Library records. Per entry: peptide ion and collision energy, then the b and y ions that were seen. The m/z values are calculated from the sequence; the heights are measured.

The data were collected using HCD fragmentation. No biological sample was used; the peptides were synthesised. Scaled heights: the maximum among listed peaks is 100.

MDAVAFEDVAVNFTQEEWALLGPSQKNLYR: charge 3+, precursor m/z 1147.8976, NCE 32
1931.997,1 = y16|1803.939,1 = y15|1674.896,2 = y14|1545.854,4 = y13
1513.256,2 = y26²⁺|1477.738,2 = y25²⁺|1404.204,2 = y24²⁺|1359.774,8 = y12
1339.682,2 = y23²⁺|1288.737,10 = y11|1282.169,2 = y22²⁺|1232.635,5 = y21²⁺
1197.116,3 = y20²⁺|1175.653,15 = y10|1147.582,6 = y19²⁺|1090.560,2 = y18²⁺
1062.569,37 = y9|1049.461,1 = b10|1017.026,2 = y17²⁺|1005.548,13 = y8
978.424,2 = b9|966.502,1 = y16²⁺|908.495,1 = y7|879.355,3 = b8
837.952,1 = y14²⁺|821.463,2 = y6|773.430,1 = y13²⁺|764.328,1 = b7
693.404,4 = y5|680.391,1 = y12²⁺|644.872,1 = y11²⁺|635.286,4 = b6
588.330,1 = y10²⁺|565.309,7 = y4|531.788,3 = y9²⁺|503.277,2 = y8²⁺
488.217,10 = b5|451.266,4 = y3|417.180,16 = b4|338.182,6 = y2
318.112,100 = b3|247.075,46 = b2|175.119,10 = y1

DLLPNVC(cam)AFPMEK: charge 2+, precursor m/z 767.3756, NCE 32
1305.633,5 = y11|1192.549,94 = y10|1095.496,25 = y9|981.453,27 = y8
882.385,48 = y7|722.354,27 = y6|653.320,9 = y11²⁺|651.317,35 = y5
596.778,73 = y10²⁺|553.298,2 = b5|504.249,90 = y4|407.196,7 = y3
342.202,7 = b3|276.155,18 = y2|229.118,100 = b2|147.113,16 = y1

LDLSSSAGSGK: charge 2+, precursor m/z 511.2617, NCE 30
908.432,43 = y10|793.405,68 = y9|680.321,100 = y8|603.298,1 = b6
593.289,55 = y7|506.257,17 = y6|429.234,4 = b4|419.225,10 = y5
397.206,8 = y9²⁺|348.188,13 = y4|342.202,12 = b3|340.664,1 = y8²⁺
297.148,1 = y7²⁺|291.166,6 = y3|229.118,67 = b2|204.134,5 = y2
147.113,4 = y1

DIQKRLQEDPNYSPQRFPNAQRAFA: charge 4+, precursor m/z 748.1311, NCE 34
1126.585,18 = b9|1054.501,3 = y18²⁺|1021.521,6 = y9|1011.558,6 = b8
989.980,5 = y17²⁺|932.466,100 = y16²⁺|921.135,28 = y23³⁺|883.940,30 = y15²⁺
878.449,18 = y22³⁺|874.453,16 = y8|835.751,7 = y21³⁺|826.918,52 = y14²⁺
794.392,2 = b13²⁺|777.400,4 = y7|776.389,1 = b19³⁺|754.457,2 = b6
750.876,4 = b12²⁺|745.387,71 = y13²⁺|701.871,93 = y12²⁺|669.344,13 = b11²⁺
663.357,4 = y6|657.001,2 = b16³⁺|653.344,7 = y11²⁺|641.373,5 = b5
621.980,11 = y16³⁺|612.323,5 = b10²⁺|592.320,4 = y5|589.315,3 = y10²⁺
563.796,76 = b9²⁺|511.264,4 = y9²⁺|506.283,18 = b8²⁺|468.249,9 = y12³⁺
464.262,2 = y4|437.730,3 = y8²⁺|377.732,1 = b6²⁺|357.177,7 = b3
321.190,5 = b5²⁺|237.123,5 = y2|229.118,21 = b2

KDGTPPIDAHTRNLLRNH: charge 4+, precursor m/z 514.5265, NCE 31
827.450,25 = y14²⁺|824.415,4 = b8|778.924,59 = y13²⁺|766.432,3 = y6
730.397,31 = y12²⁺|709.388,3 = b7|673.855,100 = y11²⁺|634.010,3 = b17³⁺
616.342,51 = y10²⁺|596.304,5 = b6|580.823,20 = y9²⁺|551.969,54 = y14³⁺
539.305,10 = y4|519.618,16 = y13³⁺|512.294,24 = y8²⁺|499.251,52 = b5
487.267,5 = y12³⁺|461.770,3 = y7²⁺|449.573,2 = y11³⁺|426.221,4 = y3
411.230,13 = y10³⁺|402.198,37 = b4|387.551,9 = y9³⁺|341.865,3 = y8³⁺
301.151,2 = b3|298.656,5 = b6²⁺|270.120,3 = y2|250.129,8 = b5²⁺
244.129,9 = b2|156.077,75 = y1

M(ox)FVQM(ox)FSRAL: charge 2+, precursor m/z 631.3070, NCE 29
1130.512,1 = b9|1114.571,9 = y9|1059.475,1 = b8|967.503,49 = y8
868.435,87 = y7|816.342,1 = b6|740.376,41 = y6|669.273,4 = b5
593.341,45 = y5|565.760,13 = b9²⁺|557.789,3 = y9²⁺|530.241,19 = b8²⁺
522.238,10 = b4|484.255,9 = y8²⁺|446.272,33 = y4|434.721,9 = y7²⁺
394.180,100 = b3|370.692,1 = y6²⁺|359.240,17 = y3|295.111,85 = b2
203.139,5 = y2|132.102,3 = y1

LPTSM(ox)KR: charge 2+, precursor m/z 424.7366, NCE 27
735.382,15 = y6|638.329,24 = y5|537.281,8 = y4|368.195,100 = y6²⁺
319.668,4 = y5²⁺|211.144,5 = b2|175.119,8 = y1

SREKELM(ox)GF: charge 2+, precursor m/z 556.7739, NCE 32
947.461,10 = b8|890.440,23 = b7|869.407,7 = y7|743.405,94 = b6
630.321,94 = b5|501.278,39 = b4|483.227,100 = y4|474.234,29 = b8²⁺
445.724,42 = b7²⁺|373.183,13 = b3|372.206,21 = b6²⁺|370.143,42 = y3
315.664,7 = b5²⁺|244.140,11 = b2|223.108,65 = y2|166.086,67 = y1

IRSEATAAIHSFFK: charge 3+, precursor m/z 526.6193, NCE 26
920.499,12 = y8|913.510,46 = b9|849.462,29 = y7|800.426,84 = b8
778.425,34 = y6|729.389,39 = b7|716.373,45 = b13²⁺|665.341,100 = y5
658.352,32 = b6|642.838,31 = b12²⁺|569.304,22 = b11²⁺|557.304,25 = b5
528.282,47 = y4|525.788,43 = b10²⁺|511.277,7 = y9²⁺|486.267,5 = b4
460.753,18 = y8²⁺|425.235,18 = y7²⁺|400.717,14 = b8²⁺|389.716,30 = y6²⁺
365.198,18 = b7²⁺|333.174,44 = y5²⁺|329.680,5 = b6²⁺|294.181,14 = y2
147.113,43 = y1

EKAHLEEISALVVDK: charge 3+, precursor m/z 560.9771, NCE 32
1221.647,3 = b11|1215.683,2 = y11|1108.563,5 = b10|1102.599,5 = y10
1037.526,2 = b9|973.556,11 = y9|950.494,6 = b8|844.514,15 = y8
837.410,31 = b7|776.441,3 = y14²⁺|731.430,100 = y7|712.393,5 = y13²⁺
708.367,8 = b6|676.875,1 = y12²⁺|644.398,41 = y6|611.327,5 = b11²⁺
579.325,7 = b5|573.361,44 = y5|554.785,9 = b10²⁺|519.267,6 = b9²⁺
475.751,6 = b8²⁺|466.241,8 = b4|460.277,47 = y4|422.761,1 = y8²⁺
419.209,12 = b7²⁺|366.219,3 = y7²⁺|361.208,46 = y3|354.687,5 = b6²⁺
329.182,1 = b3|290.166,1 = b5²⁺|287.184,3 = y5²⁺|262.140,33 = y2
147.113,12 = y1

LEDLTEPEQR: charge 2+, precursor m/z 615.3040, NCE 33
1116.517,9 = y9|987.474,49 = y8|872.447,22 = y7|759.363,63 = y6
658.315,34 = y5|529.273,100 = y4|471.245,5 = b4|432.220,4 = y3
358.161,74 = b3|303.178,22 = y2|243.134,47 = b2|175.119,33 = y1

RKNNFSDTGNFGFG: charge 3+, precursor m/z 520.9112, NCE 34
1134.529,9 = b10|1020.486,7 = b9|963.464,2 = b8|862.417,10 = b7
747.390,4 = b6|669.813,11 = b12²⁺|660.358,7 = b5|641.302,7 = b11²⁺
567.768,100 = b10²⁺|541.241,3 = y5|510.746,18 = b9²⁺|482.236,11 = b8²⁺
431.712,13 = b7²⁺|374.198,2 = b6²⁺|285.203,3 = b2|280.129,4 = y3
223.108,48 = y2